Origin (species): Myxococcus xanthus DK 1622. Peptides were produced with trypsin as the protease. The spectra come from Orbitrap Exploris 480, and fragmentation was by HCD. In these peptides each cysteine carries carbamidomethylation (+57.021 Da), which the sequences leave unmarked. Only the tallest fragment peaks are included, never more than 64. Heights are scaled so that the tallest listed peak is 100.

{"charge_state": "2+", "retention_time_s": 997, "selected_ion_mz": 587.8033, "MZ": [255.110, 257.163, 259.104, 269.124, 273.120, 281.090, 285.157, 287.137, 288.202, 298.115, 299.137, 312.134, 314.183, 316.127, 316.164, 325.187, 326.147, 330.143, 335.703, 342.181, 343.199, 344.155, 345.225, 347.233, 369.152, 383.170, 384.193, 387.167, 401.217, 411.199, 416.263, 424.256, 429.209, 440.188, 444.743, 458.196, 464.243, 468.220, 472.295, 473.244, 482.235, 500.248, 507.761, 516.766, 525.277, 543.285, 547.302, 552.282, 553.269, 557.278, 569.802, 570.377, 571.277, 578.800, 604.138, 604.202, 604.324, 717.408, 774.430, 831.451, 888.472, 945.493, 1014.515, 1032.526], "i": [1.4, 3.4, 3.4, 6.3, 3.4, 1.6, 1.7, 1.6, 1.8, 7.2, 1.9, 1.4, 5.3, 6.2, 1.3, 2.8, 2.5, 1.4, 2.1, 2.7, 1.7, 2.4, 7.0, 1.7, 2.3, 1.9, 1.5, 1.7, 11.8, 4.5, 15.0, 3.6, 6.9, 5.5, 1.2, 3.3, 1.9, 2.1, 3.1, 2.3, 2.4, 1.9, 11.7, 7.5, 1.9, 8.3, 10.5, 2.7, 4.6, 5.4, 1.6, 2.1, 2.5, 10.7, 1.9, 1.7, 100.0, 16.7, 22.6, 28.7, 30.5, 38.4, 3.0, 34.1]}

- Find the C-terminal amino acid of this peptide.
  Residue: arginine (R).

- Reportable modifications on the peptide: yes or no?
  No modifications to list.

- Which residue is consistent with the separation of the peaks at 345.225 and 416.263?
  That is a gap of 71.038, so it matches alanine (A) (residue mass 71.037).

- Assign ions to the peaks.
  345.225 y3 +VAR
416.263 y4 +A
547.302 y5 +M
604.324 y6 +G
717.408 y7 +I
774.430 y8 +G
831.451 y9 +G
888.472 y10 +G
444.743 y10²⁺
945.493 y11 +G
1032.526 y12 +S
516.766 y12²⁺
552.282 y13²⁺ +A
287.137 b4
344.155 b5 +G
458.196 b7 +GG
1014.515 y12-H2O
507.761 y12-H2O²⁺
543.285 y13-H2O²⁺
269.124 b4-H2O
326.147 b5-H2O
383.170 b6-H2O
440.188 b7-H2O
553.269 b8-H2O
316.164 a5
578.800 p-H2O²⁺
259.104 internal-SGGG
273.120 internal-ASGG
285.157 internal-GGGI

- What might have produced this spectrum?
  AASGGGGIGMAVAR
Reliability: 99%
Competing matches: n/a

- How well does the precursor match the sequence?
  The calculated m/z is 587.8035, so the error is -0.3 ppm.

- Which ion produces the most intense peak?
  The peak at m/z 604.324 belongs to y6, i.e. the last 6 residues (GMAVAR), charge 1+.

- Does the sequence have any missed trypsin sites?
  Zero missed sites.